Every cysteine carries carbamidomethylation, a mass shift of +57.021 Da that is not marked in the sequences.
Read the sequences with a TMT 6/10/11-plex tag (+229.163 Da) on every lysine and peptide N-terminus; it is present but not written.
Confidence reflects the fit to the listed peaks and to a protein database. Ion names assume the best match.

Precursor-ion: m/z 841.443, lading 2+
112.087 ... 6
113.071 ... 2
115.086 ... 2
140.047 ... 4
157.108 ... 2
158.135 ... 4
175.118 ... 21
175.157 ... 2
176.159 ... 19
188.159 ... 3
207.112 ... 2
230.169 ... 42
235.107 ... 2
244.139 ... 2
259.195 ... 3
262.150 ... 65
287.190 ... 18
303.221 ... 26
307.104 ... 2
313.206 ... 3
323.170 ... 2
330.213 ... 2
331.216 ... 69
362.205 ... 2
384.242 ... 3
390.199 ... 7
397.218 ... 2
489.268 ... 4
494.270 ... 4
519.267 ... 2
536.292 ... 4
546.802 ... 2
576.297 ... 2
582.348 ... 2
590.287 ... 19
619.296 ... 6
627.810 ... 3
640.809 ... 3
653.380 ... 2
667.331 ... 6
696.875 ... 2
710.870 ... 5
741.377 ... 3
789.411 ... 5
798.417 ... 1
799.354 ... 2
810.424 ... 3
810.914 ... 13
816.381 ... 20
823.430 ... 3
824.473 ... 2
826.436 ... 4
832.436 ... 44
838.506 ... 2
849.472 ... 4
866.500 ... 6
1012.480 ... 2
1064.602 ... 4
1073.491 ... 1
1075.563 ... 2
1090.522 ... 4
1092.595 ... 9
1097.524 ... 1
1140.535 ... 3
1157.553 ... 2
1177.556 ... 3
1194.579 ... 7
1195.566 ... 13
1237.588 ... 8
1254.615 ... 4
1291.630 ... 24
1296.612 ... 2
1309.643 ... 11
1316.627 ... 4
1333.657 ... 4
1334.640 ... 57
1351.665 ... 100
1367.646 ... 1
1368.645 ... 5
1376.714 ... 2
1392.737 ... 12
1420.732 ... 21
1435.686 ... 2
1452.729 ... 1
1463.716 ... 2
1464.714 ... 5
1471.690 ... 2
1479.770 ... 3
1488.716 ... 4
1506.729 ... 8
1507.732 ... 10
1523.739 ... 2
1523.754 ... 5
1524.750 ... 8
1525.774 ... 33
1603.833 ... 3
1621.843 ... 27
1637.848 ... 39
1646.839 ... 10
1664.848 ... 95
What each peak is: 175.12 = y1 | 262.15 = y2 | 590.29 = y5 | 816.38 = y7 | 1157.55 = y11 | 1254.62 = y12 | 627.81 = y12 2+ | 1351.67 = y13 | 331.22 = b1 | 582.35 = b4 | 653.38 = b5 | 866.50 = b7 | 1092.60 = b9 | 546.80 = b9 2+ | 1420.73 = b12 | 710.87 = b12 2+ | 157.11 = y1-H2O | 244.14 = y2-H2O | 799.35 = y7-NH3 | 1012.48 = y9-NH3 | 1140.54 = y11-NH3 | 1237.59 = y12-NH3 | 619.30 = y12-NH3 2+ | 1333.66 = y13-H2O | 1334.64 = y13-NH3 | 667.33 = y13-H2O 2+ | 849.47 = b7-NH3 | 1075.56 = b9-NH3 | 303.22 = a1 | 838.51 = a7 | 1064.60 = a9 | 1392.74 = a12 | 832.44 = p-H2O 2+ | 323.17 = internal PPGA | 536.29 = internal PPGAGR | 112.09 = imm(R-NH3) | 230.17 = tag ion
Top hit: TPPGAGRPEAQESR, 99%
Mods: only the fixed ones | Chemical formula: C67[13C]4H117N22[15N]O24 | Bonds covered: 9 of 13 | Organism: Nematostella vectensis | Order taken from the database: G6-R7, P8-E9, A10-E12

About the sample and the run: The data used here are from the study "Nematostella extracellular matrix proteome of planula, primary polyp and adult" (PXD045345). The sample was obtained from Nematostella vectensis. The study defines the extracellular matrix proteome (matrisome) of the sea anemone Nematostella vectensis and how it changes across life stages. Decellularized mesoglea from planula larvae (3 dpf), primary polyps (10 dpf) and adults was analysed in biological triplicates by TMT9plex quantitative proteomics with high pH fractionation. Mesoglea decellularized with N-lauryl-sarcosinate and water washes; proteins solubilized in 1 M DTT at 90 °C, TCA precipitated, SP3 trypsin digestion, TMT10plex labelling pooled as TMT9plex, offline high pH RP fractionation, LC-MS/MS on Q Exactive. Experimental condition: material: decellularized mesoglea (extracellular matrix). Proteins were subjected to digestion with trypsin. Run on Q Exactive.